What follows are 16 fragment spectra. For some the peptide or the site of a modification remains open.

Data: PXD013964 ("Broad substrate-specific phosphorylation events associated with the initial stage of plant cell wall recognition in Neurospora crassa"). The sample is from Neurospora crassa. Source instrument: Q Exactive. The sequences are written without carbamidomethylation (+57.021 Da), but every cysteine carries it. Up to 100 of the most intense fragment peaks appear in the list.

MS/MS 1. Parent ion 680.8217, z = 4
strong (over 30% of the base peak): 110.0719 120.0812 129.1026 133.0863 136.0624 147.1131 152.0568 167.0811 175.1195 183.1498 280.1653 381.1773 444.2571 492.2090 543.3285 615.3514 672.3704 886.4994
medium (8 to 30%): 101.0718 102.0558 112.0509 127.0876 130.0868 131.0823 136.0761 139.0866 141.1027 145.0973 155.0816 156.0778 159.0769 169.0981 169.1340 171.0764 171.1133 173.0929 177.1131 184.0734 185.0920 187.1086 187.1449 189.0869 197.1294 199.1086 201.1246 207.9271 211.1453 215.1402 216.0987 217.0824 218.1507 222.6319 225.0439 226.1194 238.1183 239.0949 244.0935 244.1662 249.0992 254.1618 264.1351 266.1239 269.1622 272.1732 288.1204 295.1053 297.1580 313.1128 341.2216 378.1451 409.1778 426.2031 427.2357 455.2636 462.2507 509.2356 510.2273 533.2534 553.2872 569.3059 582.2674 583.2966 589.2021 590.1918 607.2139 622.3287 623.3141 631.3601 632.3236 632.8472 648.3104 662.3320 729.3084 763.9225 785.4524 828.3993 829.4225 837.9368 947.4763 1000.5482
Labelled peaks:
m/z 175.1195: y1 +R
m/z 444.2571: y4 +PAT
m/z 222.6319: y4^2+
m/z 543.3285: y5 +V
m/z 672.3704: y6 +E
m/z 785.4524: y7 +I
m/z 886.4994: y8 +T
m/z 1000.5482: y9 +N
m/z 569.3059: y10^2+ +H
m/z 244.0935: b2 +QD
m/z 427.2357: y4-NH3
m/z 837.9368: y16-H3PO4^2+
m/z 313.1128: b3-H3PO4
m/z 426.2031: b4-H3PO4
m/z 607.2139: b5-H2O
m/z 101.0718: a1
m/z 216.0987: a2
m/z 378.1451: internal PLS(ph)
m/z 102.0558: imm E
m/z 110.0719: imm H
Proposed sequence: QDS(ph)LTIPLS(ph)PSVANHNTIEVPATR (possible) or QDS(ph)LT(ph)IPLSPSVANHNTIEVPATR (unlikely) or QDSLT(ph)IPLS(ph)PSVANHNTIEVPATR (unlikely) or QDS(ph)LTIPLSPS(ph)VANHNTIEVPATR (unlikely)

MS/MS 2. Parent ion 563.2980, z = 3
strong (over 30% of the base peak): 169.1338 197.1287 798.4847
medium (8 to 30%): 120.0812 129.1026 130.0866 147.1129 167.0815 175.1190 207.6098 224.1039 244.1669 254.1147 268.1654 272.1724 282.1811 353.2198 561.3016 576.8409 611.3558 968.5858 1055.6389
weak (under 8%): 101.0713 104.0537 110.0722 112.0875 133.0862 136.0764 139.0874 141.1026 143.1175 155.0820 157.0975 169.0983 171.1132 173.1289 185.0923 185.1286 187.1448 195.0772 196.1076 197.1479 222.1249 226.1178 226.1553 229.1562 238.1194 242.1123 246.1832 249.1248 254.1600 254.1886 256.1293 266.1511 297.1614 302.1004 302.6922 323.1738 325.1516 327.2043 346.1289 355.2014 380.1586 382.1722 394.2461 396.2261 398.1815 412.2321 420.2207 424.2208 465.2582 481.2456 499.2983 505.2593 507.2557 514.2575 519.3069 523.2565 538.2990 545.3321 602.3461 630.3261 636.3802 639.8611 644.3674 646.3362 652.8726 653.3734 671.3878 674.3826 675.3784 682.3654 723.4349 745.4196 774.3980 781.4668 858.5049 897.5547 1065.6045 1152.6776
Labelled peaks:
m/z 147.1129: y1 +K
m/z 246.1832: y2 +V
m/z 545.3321: y5 +PTT
m/z 798.4847: y7 +PR
m/z 897.5547: y8 +V
m/z 968.5858: y9 +A
m/z 1152.6776: y11 +PS
m/z 576.8409: y11^2+
m/z 197.1287: b2 +PV
m/z 268.1654: b3 +A
m/z 129.1026: y1-H2O
m/z 130.0866: y1-NH3
m/z 229.1562: y2-NH3
m/z 781.4668: y7-NH3
m/z 519.3069: y10-H2O^2+
m/z 611.3558: y12-H3PO4^2+
m/z 169.1338: a2
m/z 143.1175: internal VA-CO
m/z 157.0975: internal PS-CO
m/z 167.0815: internal PS-H2O
m/z 171.1132: internal VA
m/z 185.0923: internal PS
m/z 238.1194: internal PSA-H2O
m/z 254.1600: internal PR
m/z 256.1293: internal PSA
m/z 355.2014: internal PSAV
m/z 112.0875: imm R-NH3
Proposed sequence: PVATS(ph)PSAVPRPTTVK (confident)
Modified residues: phosphorylation on S5
Precursor mass error: +0.9 ppm
Backbone bonds with an ion: 9 of 15

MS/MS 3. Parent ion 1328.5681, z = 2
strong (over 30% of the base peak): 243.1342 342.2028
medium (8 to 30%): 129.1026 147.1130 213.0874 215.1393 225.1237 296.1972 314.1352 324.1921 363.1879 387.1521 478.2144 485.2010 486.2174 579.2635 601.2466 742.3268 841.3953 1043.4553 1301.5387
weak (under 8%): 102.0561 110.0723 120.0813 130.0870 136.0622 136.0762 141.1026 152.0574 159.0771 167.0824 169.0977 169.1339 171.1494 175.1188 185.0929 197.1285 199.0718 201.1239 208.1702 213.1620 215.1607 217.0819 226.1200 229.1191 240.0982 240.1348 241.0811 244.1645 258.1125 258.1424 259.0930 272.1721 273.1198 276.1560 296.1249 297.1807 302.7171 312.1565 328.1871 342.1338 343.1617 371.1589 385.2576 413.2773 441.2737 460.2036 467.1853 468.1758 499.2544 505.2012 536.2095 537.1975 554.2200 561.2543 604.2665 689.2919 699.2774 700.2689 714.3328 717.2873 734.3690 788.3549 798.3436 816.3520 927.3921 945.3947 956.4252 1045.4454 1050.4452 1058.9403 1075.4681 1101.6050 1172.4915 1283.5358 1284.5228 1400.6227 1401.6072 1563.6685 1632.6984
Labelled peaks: none
Proposed sequence: unknown

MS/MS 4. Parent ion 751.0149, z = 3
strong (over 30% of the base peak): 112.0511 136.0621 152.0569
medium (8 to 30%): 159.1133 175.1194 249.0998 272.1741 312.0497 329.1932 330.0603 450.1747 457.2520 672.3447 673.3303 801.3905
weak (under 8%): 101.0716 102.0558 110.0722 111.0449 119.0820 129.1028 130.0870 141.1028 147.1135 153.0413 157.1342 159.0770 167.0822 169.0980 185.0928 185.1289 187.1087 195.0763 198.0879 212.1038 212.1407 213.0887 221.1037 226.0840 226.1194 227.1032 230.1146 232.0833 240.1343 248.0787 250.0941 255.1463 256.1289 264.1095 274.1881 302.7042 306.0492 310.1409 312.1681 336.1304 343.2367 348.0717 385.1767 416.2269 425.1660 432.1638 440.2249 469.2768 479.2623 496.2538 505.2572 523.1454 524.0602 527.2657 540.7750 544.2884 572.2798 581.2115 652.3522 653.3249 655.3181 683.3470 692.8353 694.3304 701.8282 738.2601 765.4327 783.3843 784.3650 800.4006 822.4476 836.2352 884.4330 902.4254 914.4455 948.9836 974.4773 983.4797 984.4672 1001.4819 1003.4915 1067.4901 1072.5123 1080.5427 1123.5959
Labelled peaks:
m/z 175.1194: y1 +R
m/z 272.1741: y2 +P
m/z 329.1932: y3 +G
m/z 416.2269: y4 +S
m/z 544.2884: y5 +Q
m/z 672.3447: y6 +Q
m/z 800.4006: y7 +Q
m/z 914.4455: y8 +N
m/z 1001.4819: y9 +S
m/z 1072.5123: y10 +A
m/z 572.2798: y11^2+ +A
m/z 884.4330: y18^2+
m/z 948.9836: y19^2+ +E
m/z 187.1087: b2 +SV
m/z 255.1463: y2-NH3
m/z 312.1681: y3-NH3
m/z 655.3181: y6-NH3
m/z 783.3843: y7-NH3
m/z 983.4797: y9-H2O
m/z 984.4672: y9-NH3
m/z 169.0980: b2-H2O
m/z 256.1289: b3-H3PO4
m/z 385.1767: b4-H3PO4
m/z 683.3470: b7-H3PO4
m/z 505.2572: b11-H3PO4^2+
m/z 1080.5427: b12-H3PO4
m/z 540.7750: b12-H3PO4^2+
m/z 159.1133: a2
m/z 212.1038: internal ASA-H2O
m/z 230.1146: internal ASA
m/z 101.0716: imm Q
m/z 102.0558: imm E
m/z 801.3905: y7 isotope
Proposed sequence: SVS(ph)EAARPASAAASNQQQSGPR at M+1 (probable) or S(ph)VSEAARPASAAASNQQQSGPR at M+1 (unlikely) or SVSEAARPAS(ph)AAASNQQQSGPR at M+1 (unlikely)
Modified residues: phosphorylation on S3
Backbone bonds with an ion: 14 of 21

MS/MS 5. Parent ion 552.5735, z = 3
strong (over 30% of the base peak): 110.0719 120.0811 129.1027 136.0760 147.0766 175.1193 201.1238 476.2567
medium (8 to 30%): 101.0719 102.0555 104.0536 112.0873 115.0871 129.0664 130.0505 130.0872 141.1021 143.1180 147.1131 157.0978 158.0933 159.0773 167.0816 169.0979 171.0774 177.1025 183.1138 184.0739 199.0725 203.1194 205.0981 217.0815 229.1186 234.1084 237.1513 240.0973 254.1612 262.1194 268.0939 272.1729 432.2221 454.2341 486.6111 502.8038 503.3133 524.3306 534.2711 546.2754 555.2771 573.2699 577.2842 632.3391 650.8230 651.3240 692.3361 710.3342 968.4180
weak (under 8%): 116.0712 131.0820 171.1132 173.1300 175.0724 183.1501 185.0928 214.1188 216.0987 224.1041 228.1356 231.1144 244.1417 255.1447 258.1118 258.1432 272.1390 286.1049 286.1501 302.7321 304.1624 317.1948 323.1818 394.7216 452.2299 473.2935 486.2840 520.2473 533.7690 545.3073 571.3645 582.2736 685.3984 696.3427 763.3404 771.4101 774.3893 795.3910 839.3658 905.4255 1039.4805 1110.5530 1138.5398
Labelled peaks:
m/z 175.1193: y1 +R
m/z 473.2935: y4 +AAR
m/z 237.1513: y4^2+
m/z 394.7216: y7^2+ +SLD
m/z 476.2567: y8^2+ +Y
m/z 533.7690: y9^2+ +D
m/z 577.2842: y10^2+ +S
m/z 650.8230: y11^2+ +F
m/z 175.0724: b2 +SS
m/z 158.0933: y1-NH3
m/z 286.1501: y5-NH3^2+
m/z 771.4101: y7-NH3
m/z 258.1118: b3-H3PO4
m/z 147.0766: a2
m/z 112.0873: imm R-NH3
m/z 120.0811: imm F
m/z 136.0760: imm Y
m/z 534.2711: y9^2+ isotope
m/z 651.3240: y11^2+ isotope
Proposed sequence: SST(ph)FSDYSLDAARR (probable) or S(ph)STFSDYSLDAARR (unlikely)
Modified residues: phosphorylation on T3
Precursor mass error: -0.1 ppm
Backbone bonds with an ion: 8 of 13

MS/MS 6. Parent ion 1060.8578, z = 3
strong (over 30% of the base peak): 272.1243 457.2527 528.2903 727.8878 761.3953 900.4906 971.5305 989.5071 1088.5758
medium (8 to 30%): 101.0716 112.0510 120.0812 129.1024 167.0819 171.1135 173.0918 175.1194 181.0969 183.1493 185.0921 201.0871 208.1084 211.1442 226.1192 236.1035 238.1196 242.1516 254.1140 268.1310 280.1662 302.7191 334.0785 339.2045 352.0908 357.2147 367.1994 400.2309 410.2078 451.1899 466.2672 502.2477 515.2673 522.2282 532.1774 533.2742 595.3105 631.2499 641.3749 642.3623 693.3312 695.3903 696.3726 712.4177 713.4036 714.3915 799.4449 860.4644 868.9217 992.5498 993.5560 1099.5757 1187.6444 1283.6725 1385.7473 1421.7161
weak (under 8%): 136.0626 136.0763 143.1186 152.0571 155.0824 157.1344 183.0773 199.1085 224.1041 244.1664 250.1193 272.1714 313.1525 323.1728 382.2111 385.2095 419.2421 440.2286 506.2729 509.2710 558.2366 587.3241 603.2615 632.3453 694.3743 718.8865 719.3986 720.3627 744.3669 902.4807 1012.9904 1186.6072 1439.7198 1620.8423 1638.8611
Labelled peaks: none
Proposed sequence: unidentified

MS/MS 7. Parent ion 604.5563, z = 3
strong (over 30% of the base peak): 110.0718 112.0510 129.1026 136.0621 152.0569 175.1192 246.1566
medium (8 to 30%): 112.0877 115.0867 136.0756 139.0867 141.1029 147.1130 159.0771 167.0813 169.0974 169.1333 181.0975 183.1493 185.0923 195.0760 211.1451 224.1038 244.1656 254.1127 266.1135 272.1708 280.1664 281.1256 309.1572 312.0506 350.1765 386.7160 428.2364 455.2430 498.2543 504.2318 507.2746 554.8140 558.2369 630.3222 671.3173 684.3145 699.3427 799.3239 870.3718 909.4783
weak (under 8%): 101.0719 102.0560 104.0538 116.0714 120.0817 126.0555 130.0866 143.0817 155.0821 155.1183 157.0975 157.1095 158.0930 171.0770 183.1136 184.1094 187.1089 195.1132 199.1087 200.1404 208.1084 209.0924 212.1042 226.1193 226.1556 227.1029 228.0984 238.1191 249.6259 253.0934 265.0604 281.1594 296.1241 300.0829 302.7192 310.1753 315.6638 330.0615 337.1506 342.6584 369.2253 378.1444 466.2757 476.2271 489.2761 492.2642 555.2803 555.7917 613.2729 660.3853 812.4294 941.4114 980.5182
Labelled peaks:
m/z 175.1192: y1 +R
m/z 246.1566: y2 +A
m/z 181.0975: y3^2+ +D
m/z 498.2543: y4 +H
m/z 249.6259: y4^2+
m/z 613.2729: y5 +D
m/z 684.3145: y6 +A
m/z 342.6584: y6^2+
m/z 799.3239: y7 +D
m/z 870.3718: y8 +A
m/z 941.4114: y9 +A
m/z 265.0604: b2 +S(ph)P
m/z 157.1095: y1-H2O
m/z 158.0930: y1-NH3
m/z 167.0813: b2-H3PO4
m/z 254.1127: b3-H3PO4
m/z 104.0538: imm M
m/z 110.0718: imm H
m/z 112.0877: imm R-NH3
Proposed sequence: S(ph)PSMDDSAAADADHDAR (likely) or SPS(ph)MDDSAAADADHDAR (unlikely) or SPSMDDS(ph)AAADADHDAR (unlikely)

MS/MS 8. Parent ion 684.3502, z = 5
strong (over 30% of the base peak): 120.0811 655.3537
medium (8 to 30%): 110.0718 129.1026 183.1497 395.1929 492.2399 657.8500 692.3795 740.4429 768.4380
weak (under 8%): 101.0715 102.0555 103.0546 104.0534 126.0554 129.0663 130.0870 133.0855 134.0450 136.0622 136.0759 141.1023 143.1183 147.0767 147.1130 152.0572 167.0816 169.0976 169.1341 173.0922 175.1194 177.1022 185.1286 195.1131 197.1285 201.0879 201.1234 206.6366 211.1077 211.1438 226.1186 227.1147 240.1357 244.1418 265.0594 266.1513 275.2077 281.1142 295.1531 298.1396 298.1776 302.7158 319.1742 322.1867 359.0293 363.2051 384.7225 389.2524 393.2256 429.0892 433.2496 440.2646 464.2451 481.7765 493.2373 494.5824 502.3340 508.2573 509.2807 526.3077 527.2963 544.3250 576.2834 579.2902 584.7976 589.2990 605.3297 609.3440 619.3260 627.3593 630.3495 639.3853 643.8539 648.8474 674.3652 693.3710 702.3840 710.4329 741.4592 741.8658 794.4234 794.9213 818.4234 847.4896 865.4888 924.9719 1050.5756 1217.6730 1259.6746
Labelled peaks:
m/z 147.1130: y1 +K
m/z 275.2077: y2 +K
m/z 389.2524: y3 +N
m/z 502.3340: y4 +L
m/z 639.3853: y5 +H
m/z 710.4329: y6 +A
m/z 847.4896: y7 +H
m/z 1217.6730: y11
m/z 609.3440: y11^2+
m/z 494.5824: y13^3+ +PS(ph)
m/z 244.1418: b2 +SR
m/z 440.2646: b4 +PV
m/z 527.2963: b5 +S
m/z 655.3537: b6 +Q
m/z 768.4380: b7 +L
m/z 384.7225: b7^2+
m/z 865.4888: b8 +P
m/z 433.2496: b8^2+
m/z 481.7765: b9^2+ +P
m/z 1259.6746: b12 +PAE
m/z 630.3495: b12^2+
m/z 129.1026: y1-H2O
m/z 130.0870: y1-NH3
m/z 643.8539: y12-H3PO4^2+
m/z 692.3795: y13-H3PO4^2+
m/z 794.4234: y15-H3PO4^2+
m/z 924.9719: y18-H3PO4^2+
m/z 227.1147: b2-NH3
m/z 509.2807: b5-H2O
m/z 319.1742: b6-H2O^2+
m/z 627.3593: a6
m/z 740.4429: a7
m/z 141.1023: internal PA-CO
m/z 169.0976: internal PA
m/z 169.1341: internal PV-CO
m/z 173.0922: internal AT
m/z 183.1497: internal LP-CO
m/z 195.1131: internal PP
m/z 197.1285: internal PV
m/z 201.0879: internal AE
m/z 201.1234: internal IS
m/z 211.1438: internal LP
m/z 265.0594: internal PS(ph)
m/z 266.1513: internal PPA
m/z 298.1396: internal PAE
m/z 298.1776: internal PIS
m/z 322.1867: internal AHL
m/z 363.2051: internal PPPA
m/z 395.1929: internal PPAE
m/z 492.2399: internal PPPAE
m/z 508.2573: internal PATTH
m/z 579.2902: internal PATTHA
m/z 589.2990: internal PPPAEP
m/z 605.3297: internal PPAEPI
m/z 101.0715: imm Q
m/z 102.0555: imm E
m/z 110.0718: imm H
m/z 120.0811: imm F
m/z 493.2373: internal PPPAE isotope
m/z 794.9213: y15-H3PO4^2+ isotope
Proposed sequence: SRPVSQLPPPAEPISSSGFPS(ph)PATTHAHLNKK at M+2 (confident)
Modified residues: phosphorylation on S21
Backbone bonds with an ion: 17 of 31

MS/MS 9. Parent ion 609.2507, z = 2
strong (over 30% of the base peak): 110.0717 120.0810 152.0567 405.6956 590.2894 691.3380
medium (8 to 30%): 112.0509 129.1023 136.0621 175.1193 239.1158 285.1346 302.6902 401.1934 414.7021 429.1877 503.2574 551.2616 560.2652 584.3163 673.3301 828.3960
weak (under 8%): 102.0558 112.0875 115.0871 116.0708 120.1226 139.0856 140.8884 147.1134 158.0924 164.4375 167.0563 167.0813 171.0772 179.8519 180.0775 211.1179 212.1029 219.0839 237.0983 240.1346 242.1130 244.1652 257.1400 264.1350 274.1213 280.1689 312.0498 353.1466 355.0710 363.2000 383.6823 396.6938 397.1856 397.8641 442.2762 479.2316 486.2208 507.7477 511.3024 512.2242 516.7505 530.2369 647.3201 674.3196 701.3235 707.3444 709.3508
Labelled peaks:
m/z 175.1193: y1 +R
m/z 363.2000: y3 +TS
m/z 429.1877: b4
m/z 530.2369: b5 +T
m/z 158.0924: y1-NH3
m/z 503.2574: y5-H3PO4
m/z 590.2894: y6-H3PO4
m/z 691.3380: y7-H3PO4
m/z 828.3960: y8-H3PO4
m/z 414.7021: y8-H3PO4^2+
m/z 516.7505: y10-H3PO4^2+
m/z 274.1213: b3-H2O
m/z 512.2242: b5-H2O
m/z 264.1350: a3
m/z 401.1934: a4
m/z 560.2652: p-H3PO4^2+
m/z 211.1179: internal HT-CO
m/z 239.1158: internal HT
m/z 257.1400: internal FH-CO
m/z 285.1346: internal FH
m/z 397.1856: internal HTSA
m/z 110.0717: imm H
m/z 112.0875: imm R-NH3
m/z 120.0810: imm F
Proposed sequence: SGFHTSAS(ph)TSR (likely) or SGFHTS(ph)ASTSR (unlikely) or SGFHTSASTS(ph)R (unlikely)

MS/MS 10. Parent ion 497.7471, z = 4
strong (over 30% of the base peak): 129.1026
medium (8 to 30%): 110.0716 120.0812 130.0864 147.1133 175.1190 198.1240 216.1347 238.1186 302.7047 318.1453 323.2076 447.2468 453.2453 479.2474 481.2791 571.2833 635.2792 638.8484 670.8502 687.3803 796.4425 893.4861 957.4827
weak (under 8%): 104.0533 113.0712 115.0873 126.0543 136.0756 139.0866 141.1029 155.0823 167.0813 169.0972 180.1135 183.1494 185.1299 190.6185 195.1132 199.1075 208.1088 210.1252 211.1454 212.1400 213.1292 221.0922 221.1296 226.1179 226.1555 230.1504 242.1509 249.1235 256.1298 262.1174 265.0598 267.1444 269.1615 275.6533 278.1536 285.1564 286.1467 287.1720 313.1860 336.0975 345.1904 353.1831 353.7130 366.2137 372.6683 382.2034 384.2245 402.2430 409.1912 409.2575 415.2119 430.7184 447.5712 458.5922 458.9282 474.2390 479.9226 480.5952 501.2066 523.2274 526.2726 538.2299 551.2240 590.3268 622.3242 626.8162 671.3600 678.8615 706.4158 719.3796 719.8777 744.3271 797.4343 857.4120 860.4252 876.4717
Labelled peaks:
m/z 175.1190: y1 +R
m/z 409.1912: y3 +SM(ox)
m/z 538.2299: y4 +E
m/z 635.2792: y5 +P
m/z 318.1453: y5^2+
m/z 860.4252: y7 +PK
m/z 430.7184: y7^2+
m/z 957.4827: y8 +P
m/z 479.2474: y8^2+
m/z 622.3242: y11^2+ +GTK
m/z 670.8502: y12^2+ +P
m/z 447.5712: y12^3+
m/z 719.3796: y13^2+ +P
m/z 479.9226: y13^3+
m/z 216.1347: b2 +SK
m/z 551.2240: b5 +S(ph)PA
m/z 345.1904: y3-CH4SO
m/z 571.2833: y5-CH4SO
m/z 286.1467: y5-CH4SO^2+
m/z 796.4425: y7-CH4SO
m/z 893.4861: y8-CH4SO
m/z 447.2468: y8-CH4SO^2+
m/z 590.3268: y11-CH4SO^2+
m/z 638.8484: y12-CH4SO^2+
m/z 687.3803: y13-CH4SO^2+
m/z 198.1240: b2-H2O
m/z 199.1075: b2-NH3
m/z 285.1564: b3-H3PO4
m/z 453.2453: b5-H3PO4
m/z 275.6533: b6-H3PO4^2+
m/z 523.2274: a5
m/z 238.1186: internal PGT-H2O
m/z 256.1298: internal PGT
m/z 269.1615: internal GTK-H2O
m/z 287.1720: internal GTK
m/z 323.2076: internal KPP
m/z 336.0975: internal S(ph)PA
m/z 353.1831: internal PPGT
m/z 384.2245: internal PGTK
m/z 481.2791: internal PPGTK
m/z 104.0533: imm M
m/z 671.3600: y12^2+ isotope
m/z 719.8777: y13^2+ isotope
m/z 797.4343: y7-CH4SO isotope
Proposed sequence: SKS(ph)PAPPGTKPPKPESM(ox)R (probable) or S(ph)KSPAPPGTKPPKPESM(ox)R (unlikely)
Modified residues: phosphorylation on S3 and oxidation on M17
Precursor mass error: -0.3 ppm
Backbone bonds with an ion: 10 of 17

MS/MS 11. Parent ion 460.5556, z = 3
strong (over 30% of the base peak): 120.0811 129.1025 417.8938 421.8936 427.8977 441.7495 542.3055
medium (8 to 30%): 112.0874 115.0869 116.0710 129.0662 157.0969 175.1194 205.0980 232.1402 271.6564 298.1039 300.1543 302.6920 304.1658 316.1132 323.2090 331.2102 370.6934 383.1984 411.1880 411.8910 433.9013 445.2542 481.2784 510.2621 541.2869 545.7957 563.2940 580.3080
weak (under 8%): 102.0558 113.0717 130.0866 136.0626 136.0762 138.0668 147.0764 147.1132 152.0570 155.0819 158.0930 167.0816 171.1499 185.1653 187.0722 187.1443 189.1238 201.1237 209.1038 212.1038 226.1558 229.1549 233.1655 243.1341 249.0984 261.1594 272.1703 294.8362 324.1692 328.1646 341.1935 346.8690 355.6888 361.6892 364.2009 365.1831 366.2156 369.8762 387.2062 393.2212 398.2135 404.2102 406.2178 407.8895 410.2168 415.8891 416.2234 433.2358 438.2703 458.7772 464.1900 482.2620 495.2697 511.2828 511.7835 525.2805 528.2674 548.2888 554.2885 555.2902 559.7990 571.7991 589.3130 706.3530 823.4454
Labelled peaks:
m/z 175.1194: y1 +R
m/z 232.1402: y2 +G
m/z 331.2102: y3 +V
m/z 445.2542: y4 +N
m/z 542.3055: y5 +P
m/z 271.6564: y5^2+
m/z 393.2212: y7^2+ +SR
m/z 441.7495: y8^2+ +P
m/z 346.8690: y9^3+ +R
m/z 158.0930: y1-NH3
m/z 525.2805: y5-NH3
m/z 341.1935: y6-NH3^2+
m/z 433.2358: y8-NH3^2+
m/z 511.2828: y9-NH3^2+
m/z 370.6934: b7-H3PO4^2+
m/z 554.2885: b11-H3PO4^2+
m/z 427.8977: p-H3PO4^3+
m/z 112.0874: imm R-NH3
m/z 511.7835: y9-NH3^2+ isotope
Proposed sequence: S(ph)SSRPSRPNVGR (likely) or SS(ph)SRPSRPNVGR (unlikely)

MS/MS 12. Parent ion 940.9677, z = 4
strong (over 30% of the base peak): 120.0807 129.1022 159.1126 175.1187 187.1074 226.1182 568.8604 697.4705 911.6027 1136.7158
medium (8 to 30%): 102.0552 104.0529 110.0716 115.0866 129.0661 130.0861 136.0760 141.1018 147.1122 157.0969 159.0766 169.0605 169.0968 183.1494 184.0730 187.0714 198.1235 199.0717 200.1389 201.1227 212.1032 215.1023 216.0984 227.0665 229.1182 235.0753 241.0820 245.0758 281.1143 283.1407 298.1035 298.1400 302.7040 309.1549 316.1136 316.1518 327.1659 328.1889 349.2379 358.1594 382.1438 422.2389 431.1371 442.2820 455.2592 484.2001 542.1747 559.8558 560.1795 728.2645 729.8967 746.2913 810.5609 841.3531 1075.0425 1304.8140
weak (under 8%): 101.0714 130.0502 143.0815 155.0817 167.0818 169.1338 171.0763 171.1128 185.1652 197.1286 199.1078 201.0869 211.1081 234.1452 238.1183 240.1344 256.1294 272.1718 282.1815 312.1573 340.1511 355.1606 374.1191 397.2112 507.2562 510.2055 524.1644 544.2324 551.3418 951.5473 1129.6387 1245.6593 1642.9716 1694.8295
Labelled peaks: none
Proposed sequence: not identified

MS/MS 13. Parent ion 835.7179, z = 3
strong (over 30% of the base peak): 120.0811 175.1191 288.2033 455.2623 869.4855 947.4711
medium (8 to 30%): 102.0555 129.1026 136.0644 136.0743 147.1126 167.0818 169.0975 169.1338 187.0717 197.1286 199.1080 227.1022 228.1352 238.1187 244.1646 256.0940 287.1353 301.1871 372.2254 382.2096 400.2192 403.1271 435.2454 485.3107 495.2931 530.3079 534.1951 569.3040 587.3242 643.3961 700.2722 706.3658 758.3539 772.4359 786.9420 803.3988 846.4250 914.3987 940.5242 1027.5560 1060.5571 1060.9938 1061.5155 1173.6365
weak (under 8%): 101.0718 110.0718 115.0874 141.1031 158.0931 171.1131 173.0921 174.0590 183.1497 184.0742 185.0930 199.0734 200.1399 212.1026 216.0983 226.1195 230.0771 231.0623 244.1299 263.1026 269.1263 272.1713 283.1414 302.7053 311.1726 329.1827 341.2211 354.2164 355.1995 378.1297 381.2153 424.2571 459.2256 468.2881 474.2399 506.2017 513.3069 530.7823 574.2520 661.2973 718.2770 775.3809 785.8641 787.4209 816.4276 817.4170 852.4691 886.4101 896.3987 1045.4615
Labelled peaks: none
Proposed sequence: unknown

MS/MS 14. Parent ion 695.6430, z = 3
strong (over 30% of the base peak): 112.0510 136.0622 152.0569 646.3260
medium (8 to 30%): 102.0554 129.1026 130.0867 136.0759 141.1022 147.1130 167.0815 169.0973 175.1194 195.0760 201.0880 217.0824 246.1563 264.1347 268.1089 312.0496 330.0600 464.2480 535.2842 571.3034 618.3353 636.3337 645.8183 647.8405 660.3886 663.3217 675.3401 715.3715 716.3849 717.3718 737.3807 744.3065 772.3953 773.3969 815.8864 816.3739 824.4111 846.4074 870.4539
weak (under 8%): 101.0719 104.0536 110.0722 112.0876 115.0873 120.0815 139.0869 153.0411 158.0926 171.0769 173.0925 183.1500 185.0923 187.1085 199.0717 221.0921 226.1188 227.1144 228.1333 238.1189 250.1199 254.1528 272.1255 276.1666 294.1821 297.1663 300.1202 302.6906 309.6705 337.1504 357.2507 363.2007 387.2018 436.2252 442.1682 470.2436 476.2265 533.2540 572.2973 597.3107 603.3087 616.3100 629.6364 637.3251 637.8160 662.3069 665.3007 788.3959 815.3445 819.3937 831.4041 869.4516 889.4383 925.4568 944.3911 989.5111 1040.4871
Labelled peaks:
m/z 175.1194: y1 +R
m/z 276.1666: y2 +T
m/z 363.2007: y3 +S
m/z 464.2480: y4 +T
m/z 535.2842: y5 +A
m/z 636.3337: y6 +T
m/z 737.3807: y7 +T
m/z 824.4111: y8 +S
m/z 925.4568: y9 +T
m/z 1040.4871: y10 +D
m/z 744.3065: b6
m/z 815.3445: b7 +A
m/z 944.3911: b8 +E
m/z 158.0926: y1-NH3
m/z 662.3069: y13-H2O^2+
m/z 227.1144: b2-NH3
m/z 476.2265: b4-H3PO4
m/z 533.2540: b5-H3PO4
m/z 646.3260: b6-H3PO4
m/z 717.3718: b7-H3PO4
m/z 846.4074: b8-H3PO4
m/z 102.0554: imm E
m/z 112.0876: imm R-NH3
m/z 136.0759: imm Y
Proposed sequence: RSYS(ph)GLAETDTSTTATSTR (possible) or RS(ph)YSGLAETDTSTTATSTR (unlikely)

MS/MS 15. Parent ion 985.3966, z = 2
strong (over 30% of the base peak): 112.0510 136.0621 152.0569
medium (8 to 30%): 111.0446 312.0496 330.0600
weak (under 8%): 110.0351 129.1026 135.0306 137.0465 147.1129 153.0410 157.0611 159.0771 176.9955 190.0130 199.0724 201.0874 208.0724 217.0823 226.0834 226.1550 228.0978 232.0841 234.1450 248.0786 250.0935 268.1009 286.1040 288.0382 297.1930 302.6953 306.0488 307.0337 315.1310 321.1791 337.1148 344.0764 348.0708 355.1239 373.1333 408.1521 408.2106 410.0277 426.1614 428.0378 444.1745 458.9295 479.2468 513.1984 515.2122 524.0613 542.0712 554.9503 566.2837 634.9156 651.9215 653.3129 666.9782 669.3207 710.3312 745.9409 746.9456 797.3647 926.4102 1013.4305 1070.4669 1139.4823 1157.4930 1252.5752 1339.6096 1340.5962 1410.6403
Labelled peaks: none
Proposed sequence: unidentified

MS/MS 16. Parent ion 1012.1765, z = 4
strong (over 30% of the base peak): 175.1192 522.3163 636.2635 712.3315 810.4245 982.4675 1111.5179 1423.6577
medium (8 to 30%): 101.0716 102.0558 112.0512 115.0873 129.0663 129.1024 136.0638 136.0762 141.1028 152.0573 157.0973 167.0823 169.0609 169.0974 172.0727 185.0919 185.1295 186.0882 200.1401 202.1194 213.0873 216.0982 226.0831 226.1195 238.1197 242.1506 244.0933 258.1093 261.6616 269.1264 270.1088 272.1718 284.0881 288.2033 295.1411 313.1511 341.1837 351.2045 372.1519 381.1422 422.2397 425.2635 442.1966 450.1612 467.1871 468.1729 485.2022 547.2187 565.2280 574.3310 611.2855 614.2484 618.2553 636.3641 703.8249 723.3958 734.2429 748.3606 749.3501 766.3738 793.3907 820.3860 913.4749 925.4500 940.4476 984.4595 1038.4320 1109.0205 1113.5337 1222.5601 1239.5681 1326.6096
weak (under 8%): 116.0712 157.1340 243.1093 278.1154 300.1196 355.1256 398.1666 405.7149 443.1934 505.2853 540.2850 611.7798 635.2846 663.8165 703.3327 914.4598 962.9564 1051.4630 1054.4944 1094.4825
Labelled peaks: none
Proposed sequence: no confident match